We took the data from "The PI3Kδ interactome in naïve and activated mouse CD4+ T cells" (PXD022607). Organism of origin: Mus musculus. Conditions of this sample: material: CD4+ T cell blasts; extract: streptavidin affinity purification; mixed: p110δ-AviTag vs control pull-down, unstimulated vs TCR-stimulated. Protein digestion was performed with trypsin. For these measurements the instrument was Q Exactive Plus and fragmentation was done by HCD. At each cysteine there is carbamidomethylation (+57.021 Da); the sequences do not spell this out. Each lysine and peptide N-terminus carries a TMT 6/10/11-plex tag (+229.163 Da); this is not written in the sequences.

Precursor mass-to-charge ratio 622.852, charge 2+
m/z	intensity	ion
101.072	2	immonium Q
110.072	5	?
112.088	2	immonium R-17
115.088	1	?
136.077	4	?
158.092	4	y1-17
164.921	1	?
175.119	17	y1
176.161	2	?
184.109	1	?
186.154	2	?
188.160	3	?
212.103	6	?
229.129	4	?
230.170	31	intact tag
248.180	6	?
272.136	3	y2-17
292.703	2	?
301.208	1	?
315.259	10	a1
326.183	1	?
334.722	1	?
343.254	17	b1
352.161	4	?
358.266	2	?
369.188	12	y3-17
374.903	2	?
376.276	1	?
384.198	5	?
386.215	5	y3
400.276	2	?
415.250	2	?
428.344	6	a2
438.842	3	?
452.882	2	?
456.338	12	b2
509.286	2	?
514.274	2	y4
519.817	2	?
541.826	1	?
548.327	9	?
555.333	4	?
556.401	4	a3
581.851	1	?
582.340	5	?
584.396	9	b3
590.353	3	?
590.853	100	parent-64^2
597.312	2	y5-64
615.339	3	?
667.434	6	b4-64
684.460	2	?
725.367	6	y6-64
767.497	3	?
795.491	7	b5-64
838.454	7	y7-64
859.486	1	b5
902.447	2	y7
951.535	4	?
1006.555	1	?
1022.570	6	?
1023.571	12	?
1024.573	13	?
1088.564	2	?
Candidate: LIQM(ox)QPNR
Match probability: 99%
Elemental formula: C50[13C]4H94N15[15N]O15S | Monoisotopic mass: 1243.6910 Da | Intensity explained: 66% | Bond coverage: 6 of 7 | Source protein: Testis-expressed protein 10 (Tex10, Q3URQ0) | Location: 488-495 | Taxon: Mus musculus | Order not fixed by the main ion series: P6-N7